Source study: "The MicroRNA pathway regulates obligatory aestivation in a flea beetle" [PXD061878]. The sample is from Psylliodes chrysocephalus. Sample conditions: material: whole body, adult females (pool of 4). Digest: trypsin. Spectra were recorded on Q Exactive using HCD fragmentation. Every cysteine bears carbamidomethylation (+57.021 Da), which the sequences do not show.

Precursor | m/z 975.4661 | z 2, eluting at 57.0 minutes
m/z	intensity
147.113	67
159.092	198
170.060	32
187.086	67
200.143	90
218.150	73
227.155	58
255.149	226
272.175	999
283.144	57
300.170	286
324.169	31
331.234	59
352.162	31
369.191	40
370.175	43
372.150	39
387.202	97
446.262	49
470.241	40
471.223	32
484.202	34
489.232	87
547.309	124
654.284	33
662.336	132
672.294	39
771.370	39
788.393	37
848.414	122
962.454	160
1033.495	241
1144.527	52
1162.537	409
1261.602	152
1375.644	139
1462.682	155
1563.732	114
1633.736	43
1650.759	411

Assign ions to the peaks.
147.113 y1 | 218.150 y2 | 331.234 y3 | 446.262 y4 | 547.309 y5 | 662.336 y6 | 848.414 y7 | 962.454 y8 | 1033.495 y9 | 1162.537 y10 | 1261.602 y11 | 1375.644 y12 | 1462.682 y13 | 1563.732 y14 | 1650.759 y15 | 300.170 b2 | 387.202 b3 | 788.393 b7 | 1144.527 y10-H2O | 1633.736 y15-NH3 | 369.191 b3-H2O | 470.241 b4-H2O | 672.294 b6-NH3 | 771.370 b7-NH3 | 272.175 a2 | 159.092 imm(W)

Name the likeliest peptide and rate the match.
WISTSNVEANWDTDLAK
Confidence: 0.99

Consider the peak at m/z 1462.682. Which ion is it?
m/z 1462.682 corresponds to y13, i.e. the last 13 residues (SNVEANWDTDLAK), charge 1+.

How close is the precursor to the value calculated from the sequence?
By calculation the m/z is 975.4656, which means an error of +0.5 ppm.